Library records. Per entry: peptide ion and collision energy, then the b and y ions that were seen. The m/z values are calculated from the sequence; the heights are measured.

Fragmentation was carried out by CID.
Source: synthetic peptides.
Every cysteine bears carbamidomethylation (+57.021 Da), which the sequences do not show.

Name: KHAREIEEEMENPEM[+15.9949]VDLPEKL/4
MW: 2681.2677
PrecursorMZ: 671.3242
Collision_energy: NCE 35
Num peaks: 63
195.123 1 y3++
208.119 1 b5+++
243.650 68 y4++
245.814 1 b6+++
247.153 5 b4++
260.197 47 y2
266.161 3 b2
300.192 15 y5++
337.198 7 b3
368.217 6 b6++
374.856 12 b9+++
389.239 13 y3
407.239 19 y7++
432.738 3 b7++
461.550 6 b11+++
480.757 108 y8++
486.292 560 y4
493.299 1 b4
497.259 8 b8++
499.565 65 b12+++
531.916 40 b13+++
545.278 1 y9++
561.781 14 b9++
593.805 323 y10++
599.376 112 y5
622.342 7 b5
623.942 502 b15+++
627.301 50 b10++
650.826 45 y11++
656.965 281 b16+++
691.822 91 b11++
695.307 424 b17+++
714.403 245 y6
715.348 96 y12++
733.002 313 b18+++
735.426 8 b6
748.844 999 b12++
765.352 43 b19+++
780.868 6 y13++
782.700 5 y19+++
797.370 20 b13++
806.379 4 y20+++
808.367 377 b20+++
813.472 185 y7
845.389 60 y14++
851.065 559 b21+++
852.065 444 y21+++
861.891 252 b14++
909.910 3 y15++
935.409 190 b15++
960.507 292 y8
984.943 23 b16++
993.511 1 b8
1042.457 254 b17++
1089.550 11 y9
1098.999 228 b18++
1122.554 2 b9
1147.525 4 b19++
1186.602 6 y10
1209.064 1 y20++
1212.046 35 b20++
1253.594 1 b10
1300.645 1 y11

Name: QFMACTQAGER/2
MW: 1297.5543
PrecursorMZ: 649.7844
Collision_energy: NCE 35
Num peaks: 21
276.134 303 b2
304.162 139 y2
331.167 63 y6++
361.183 586 y3
407.175 411 b3
411.182 63 y7++
432.220 707 y4
446.701 189 y8++
478.212 266 b4
512.221 387 y9++
560.279 679 y5
638.242 155 b5
661.326 813 y6
739.290 49 b6
821.357 999 y7
867.349 60 b7
892.394 946 y8
938.386 73 b8
1023.435 534 y9
1124.450 162 b10
1170.503 34 y10

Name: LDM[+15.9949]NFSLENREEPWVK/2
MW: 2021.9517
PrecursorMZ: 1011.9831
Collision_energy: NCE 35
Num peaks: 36
376.154 5 b3
432.261 36 y3
490.197 3 b4
529.275 528 y8++
529.313 528 y4
593.796 6 y9++
637.265 41 b5
650.338 12 y10++
658.356 92 y5
683.309 27 b11++
693.854 15 y11++
724.297 16 b6
747.830 10 b12++
767.388 40 y12++
787.398 40 y6
796.357 29 b13++
837.381 21 b7
889.396 236 b14++
897.928 999 y14++
938.930 185 b15++
943.500 75 y7
955.441 35 y15++
966.424 101 b8
1057.542 159 y8
1186.585 90 y9
1236.568 41 b10
1299.669 49 y10
1365.610 103 b11
1386.701 90 y11
1494.653 720 b12
1533.770 24 y12
1591.706 11 b13
1647.812 6 y13
1777.785 45 b14
1794.848 5 y14
1876.853 48 b15

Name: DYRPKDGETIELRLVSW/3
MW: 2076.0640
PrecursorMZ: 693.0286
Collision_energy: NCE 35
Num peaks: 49
205.097 34 y1
218.103 1 b3++
279.098 12 b2
292.129 180 y2
330.677 33 b5++
330.695 33 y5++
387.237 4 y6++
388.190 72 b6++
391.198 12 y3
416.701 4 b7++
435.199 90 b3
504.282 18 y4
508.300 13 y8++
531.746 29 b9++
532.251 21 b4
558.824 19 y9++
588.288 61 b10++
623.346 17 y10++
651.856 8 y11++
652.810 53 b11++
660.346 169 b5
660.383 169 y5
709.352 25 b12++
709.370 25 y12++
773.417 151 y13++
773.467 151 y6
775.373 124 b6
787.402 62 b13++
821.944 31 y14++
832.395 20 b7
843.944 143 b14++
893.478 999 b15++
899.994 19 y15++
902.509 256 y7
936.994 272 b16++
961.437 34 b8
981.526 6 y16++
1015.594 78 y8
1062.485 5 b9
1116.641 42 y9
1175.569 4 b10
1245.684 4 y10
1302.705 37 y11
1304.612 17 b11
1417.696 3 b12
1417.732 3 y12
1545.827 1 y13
1573.797 1 b13
1642.880 1 y14

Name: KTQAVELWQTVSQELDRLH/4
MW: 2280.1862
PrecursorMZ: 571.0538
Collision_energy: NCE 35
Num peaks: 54
179.608 1 b3++
213.135 8 y3++
215.126 9 b4++
230.150 23 b2
261.477 2 y6+++
264.661 57 b5++
269.161 22 y2
270.648 5 y4++
304.163 1 y7+++
327.190 20 y5++
329.182 53 b6++
333.174 1 y8+++
358.208 32 b3
366.196 9 y9+++
391.711 10 y6++
399.879 19 y10+++
425.262 32 y3
429.246 228 b4
499.257 971 y8++
528.314 420 b5
540.289 42 y4
542.793 636 b9++
585.300 97 y14+++
593.317 114 b10++
599.315 879 y10++
642.851 115 b11++
653.373 37 y5
657.357 459 b6
663.344 999 y11++
671.685 19 b17+++
684.688 11 y17+++
686.367 37 b12++
709.380 8 b18+++
718.371 33 y18+++
750.396 9 b13++
756.384 734 y12++
770.441 653 b7
782.416 11 y6
812.926 220 y13++
871.460 5 b15++
877.447 396 y14++
910.474 2 y7
926.981 7 y15++
956.520 148 b8
962.500 3 y16++
997.506 5 y8
1007.024 3 b17++
1026.529 1 y17++
1063.566 1 b18++
1084.579 17 b9
1096.575 2 y9
1185.626 1 b10
1197.622 1 y10
1284.695 1 b11

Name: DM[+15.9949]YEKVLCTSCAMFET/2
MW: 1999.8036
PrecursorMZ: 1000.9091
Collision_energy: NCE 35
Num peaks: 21
396.177 41 y3
426.133 28 b3
527.217 40 y4
528.230 14 b8++
555.176 72 b4
598.254 49 y5
622.270 25 b10++
683.271 72 b5
702.286 29 b11++
737.804 81 b12++
758.285 86 y6
782.339 218 b6
788.346 114 y13++
803.324 102 b13++
845.317 242 y7
869.878 88 y14++
876.859 142 b14++
895.423 639 b7
941.380 890 b15++
943.396 999 y15++
946.365 298 y8

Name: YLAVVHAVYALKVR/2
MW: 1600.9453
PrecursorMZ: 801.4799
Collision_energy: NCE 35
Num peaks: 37
274.187 16 y2
277.155 109 b2
348.192 173 b3
402.282 75 y3
424.771 2 y7++
427.250 1 b8++
447.260 130 b4
460.290 7 y8++
508.782 2 b9++
515.366 56 y4
528.819 187 y9++
544.300 3 b10++
546.329 53 b5
578.353 155 y10++
586.404 109 y5
600.842 1 b11++
627.888 138 y11++
663.406 328 y12++
664.890 15 b12++
683.388 192 b6
714.424 5 b13++
719.948 57 y13++
749.467 291 y6
754.425 200 b7
848.535 400 y7
853.493 118 b8
919.572 628 y8
1016.556 51 b9
1056.631 999 y9
1087.594 48 b10
1155.700 463 y10
1200.678 49 b11
1254.768 54 y11
1325.805 60 y12
1328.772 16 b12
1427.841 22 b13
1438.889 1 y13

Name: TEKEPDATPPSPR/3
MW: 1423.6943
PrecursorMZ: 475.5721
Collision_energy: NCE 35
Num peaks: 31
175.119 2 y1
228.632 15 y4++
231.098 19 b2
244.621 1 b4++
272.172 6 y2
277.158 999 y5++
293.148 1 b5++
327.682 45 y6++
350.661 10 b6++
359.193 13 b3
359.204 13 y3
363.201 6 y7++
386.180 20 b7++
420.714 1 y8++
436.703 561 b8++
456.257 185 y4
485.230 21 b9++
488.235 6 b4
533.756 2 b10++
533.762 2 y10++
553.309 431 y5
577.272 3 b11++
585.288 2 b5
597.809 67 y11++
654.357 9 y6
662.331 5 y12++
700.315 13 b6
725.394 6 y7
771.352 31 b7
840.421 1 y8
872.400 285 b8

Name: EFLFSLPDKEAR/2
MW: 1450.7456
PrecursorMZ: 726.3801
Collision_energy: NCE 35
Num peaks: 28
246.156 192 y2
277.118 134 b2
358.190 29 y6++
375.199 29 y3
390.202 106 b3
414.732 35 y7++
458.248 47 y8++
503.294 288 y4
531.783 297 y9++
537.271 27 b4
539.284 2 b9++
588.325 306 y10++
618.321 38 y5
624.303 36 b5
639.324 2 b11++
661.859 186 y11++
715.373 999 y6
737.387 50 b6
828.457 283 y7
834.440 2 b7
915.489 684 y8
949.467 17 b8
1062.558 378 y9
1077.562 12 b9
1175.642 75 y10
1206.604 240 b10
1277.641 28 b11
1322.710 1 y11

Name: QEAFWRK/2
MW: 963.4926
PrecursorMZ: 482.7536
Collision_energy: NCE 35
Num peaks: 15
147.113 47 y1
258.108 260 b2
303.214 119 y2
318.684 76 y4++
329.146 156 b3
354.203 288 y5++
409.701 856 b6++
418.724 74 y6++
476.214 102 b4
489.293 328 y3
636.362 309 y4
662.293 20 b5
707.399 999 y5
818.394 204 b6
836.441 176 y6

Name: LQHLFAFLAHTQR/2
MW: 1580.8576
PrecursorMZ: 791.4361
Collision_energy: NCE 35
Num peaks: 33
242.150 7 b2
303.178 22 y2
363.206 5 y6++
379.209 179 b3
404.225 128 y3
429.237 18 b7++
472.259 6 y8++
492.293 149 b4
521.298 6 b9++
541.284 345 y4
545.793 23 y9++
589.827 17 b10++
602.335 51 y10++
612.321 402 y5
639.361 209 b5
640.351 48 b11++
670.865 887 y11++
704.380 22 b12++
710.398 235 b6
725.405 306 y6
734.894 211 y12++
857.467 171 b7
872.474 450 y7
943.511 552 y8
970.551 275 b8
1041.588 288 b9
1090.579 999 y9
1178.647 132 b10
1203.663 290 y10
1279.695 26 b11
1340.722 130 y11
1407.753 38 b12
1468.781 3 y12